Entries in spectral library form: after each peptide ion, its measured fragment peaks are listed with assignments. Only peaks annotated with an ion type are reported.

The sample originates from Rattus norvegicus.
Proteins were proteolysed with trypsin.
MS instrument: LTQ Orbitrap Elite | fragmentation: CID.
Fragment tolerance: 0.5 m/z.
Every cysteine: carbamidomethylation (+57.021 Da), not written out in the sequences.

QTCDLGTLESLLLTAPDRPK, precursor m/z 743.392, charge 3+
400.2;5 y3
487.2;4 b4-H2O
488.2;22 b4-NH3
489.2;4 b4-NH3 iso1
612.3;15 y5
613.3;6 y5 iso1
657.5;11 b12-H2O++
667.1;13 y18+++
670.6;7 y12++
722.8;13 b13++
777.4;4 y14++
784.5;10 y7
785.4;5 y7 iso1
797.1;9 y15-H2O++
806.2;100 y15++
862.8;25 y16++
897.4;12 y8
920.3;22 y17++
1000.3;25 y18++ or b9-H2O
Confidence: 0.99